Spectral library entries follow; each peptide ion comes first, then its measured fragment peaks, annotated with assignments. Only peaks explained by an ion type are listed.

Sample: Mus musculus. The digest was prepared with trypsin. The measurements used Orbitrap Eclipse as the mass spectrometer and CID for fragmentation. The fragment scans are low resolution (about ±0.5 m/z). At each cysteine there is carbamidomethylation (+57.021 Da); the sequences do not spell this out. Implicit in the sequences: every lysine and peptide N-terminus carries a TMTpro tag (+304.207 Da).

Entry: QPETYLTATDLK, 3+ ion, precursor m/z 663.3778
433.4 = 0.107 [b1] | 451.5 = 1.000 [y1] |
452.5 = 0.085 [y1 13C] | 477.0 = 0.044 [y6^2] |
518.9 = 0.190 [b6^2] | 560.5 = 0.183 [b7-18^2] |
564.6 = 0.686 [y2] | 569.4 = 0.366 [b7^2] |
605.0 = 0.345 [b8^2] | 646.5 = 0.325 [b9-18^2] |
655.5 = 0.146 [b9^2] | 679.6 = 0.273 [y3] |
704.0 = 0.288 [b10-18^2] | 712.9 = 0.414 [b10^2] |
760.7 = 0.337 [b4 or b11-18^2] | 762.6 = 0.083 [y4-18] |
769.5 = 0.825 [b11^2] | 778.5 = 0.089 [y11^2] |
780.7 = 0.255 [y4] | 851.6 = 0.068 [y5] |
923.6 = 0.135 [b5] | 934.7 = 0.077 [y6-18] |
952.7 = 0.065 [y6] | 1036.8 = 0.248 [b6] |
1137.7 = 0.093 [b7]
Posterior probability: 99%

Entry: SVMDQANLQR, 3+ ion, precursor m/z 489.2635
175.1 = 0.102 [y1] | 303.3 = 0.195 [y2] |
365.4 = 0.114 [y6^2] | 392.2 = 0.203 [b1] |
416.4 = 0.224 [y3] | 422.9 = 0.236 [y7^2] |
433.4 = 0.443 [b5^2] | 468.9 = 1.000 [b6^2] |
473.5 = 0.142 [b2-18] | 474.4 = 0.050 [b2-18 13C] |
525.9 = 0.126 [b7^2] | 530.6 = 0.644 [y4] |
582.6 = 0.538 [b8^2] | 601.5 = 0.408 [y5] |
602.6 = 0.070 [y5 13C] | 622.7 = 0.453 [b3] |
646.5 = 0.096 [b9^2] | 729.7 = 0.078 [y6] |
737.5 = 0.100 [b4] | 844.6 = 0.092 [y7]
Posterior probability: 99%

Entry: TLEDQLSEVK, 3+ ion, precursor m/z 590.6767
383.9 = 0.045 [y4^2] | 440.4 = 0.036 [y5^2] |
446.6 = 0.182 [b5^2] | 451.4 = 1.000 [y1] |
452.5 = 0.291 [y1 13C] | 502.8 = 0.276 [b6^2] |
537.7 = 0.260 [b7-18^2] | 546.4 = 0.108 [b7^2] |
550.6 = 0.518 [y2] | 551.7 = 0.192 [y2 13C] |
601.9 = 0.250 [b8-18^2] | 610.9 = 0.121 [b8^2] |
648.5 = 0.056 [b3] | 649.5 = 0.029 [b3 13C] |
660.4 = 0.576 [b9^2] | 679.6 = 0.075 [y3] |
763.7 = 0.029 [b4] | 766.6 = 0.120 [y4] |
767.6 = 0.060 [y4 13C] | 891.6 = 0.150 [b5] |
892.6 = 0.091 [b5 13C] | 1004.7 = 0.087 [b6] |
1220.7 = 0.018 [b8]
Posterior probability: 99%